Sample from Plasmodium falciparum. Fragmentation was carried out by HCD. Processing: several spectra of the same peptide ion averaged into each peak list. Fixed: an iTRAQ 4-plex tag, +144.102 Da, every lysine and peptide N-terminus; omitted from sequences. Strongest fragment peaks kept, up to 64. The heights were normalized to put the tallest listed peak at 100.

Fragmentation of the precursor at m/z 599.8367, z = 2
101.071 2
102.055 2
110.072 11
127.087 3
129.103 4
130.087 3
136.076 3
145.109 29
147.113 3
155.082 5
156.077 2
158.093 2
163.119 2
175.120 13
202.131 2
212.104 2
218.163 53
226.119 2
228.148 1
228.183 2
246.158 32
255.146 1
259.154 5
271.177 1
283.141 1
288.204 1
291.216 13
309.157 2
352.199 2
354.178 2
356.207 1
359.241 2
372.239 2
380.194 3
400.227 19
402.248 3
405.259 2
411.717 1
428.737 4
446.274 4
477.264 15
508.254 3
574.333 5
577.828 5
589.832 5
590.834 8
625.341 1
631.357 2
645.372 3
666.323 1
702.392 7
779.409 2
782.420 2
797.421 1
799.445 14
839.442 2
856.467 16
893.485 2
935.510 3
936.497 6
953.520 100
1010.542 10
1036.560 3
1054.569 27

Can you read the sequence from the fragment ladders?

For the precursor at m/z 599.8367 in charge state 2+, the neutral mass is 1197.659 Da.

y ladder from the C-terminus, baseline water + proton = 19.018:
y1 175.120: +156.102 = R
y2 288.204: +113.084 = L/I
y3 359.241: +71.037 = A
y4 446.274: +87.033 = S
y5 574.333: +128.059 = Q
y6 645.372: +71.039 = A
y7 702.392: +57.020 = G
y8 799.445: +97.053 = P
y9 856.467: +57.022 = G
y10 953.520: +97.053 = P
Delta mass, final y ion to intact peptide (MH+): 245.15 = T with the terminal +144.10

Take a proton (1.007) as the start and read the b series from the N-terminus:
b1 246.158: +245.151 = T with the terminal +144.10
b ion 625.341: +379.183 = a gap, not read here

Matched to TPGPGAQSALR, 1197.659 Da calc. These steps cannot tell L from I.

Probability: 0.99
Peak annotations: 101.07 [immonium Q] | 127.09 [internal-PG-CO] | 145.11 [intact tag] | 155.08 [internal-PG] | 158.09 [y1-NH3] | 175.12 [y1] | 212.10 [internal-GPG] | 218.16 [a1] | 226.12 [internal-PGA] | 246.16 [b1] | 271.18 [y2-NH3] | 283.14 [internal-GPGA] | 288.20 [y2] | 309.16 [internal-PGPG] | 354.18 [internal-PGAQ] | 359.24 [y3] | 372.24 [a3] | 380.19 [internal-PGPGA] | 400.23 [internal-QSAL] | 428.74 [y9^2] | 446.27 [y4] | 477.26 [y10^2] | 508.25 [internal-PGPGAQ] | 574.33 [y5] | 590.83 [precursor-H2O^2] | 625.34 [b6] | 645.37 [y6] | 702.39 [y7] | 782.42 [y8-NH3] | 799.45 [y8] | 839.44 [y9-NH3] | 856.47 [y9] | 935.51 [y10-H2O] | 936.50 [y10-NH3] | 953.52 [y10]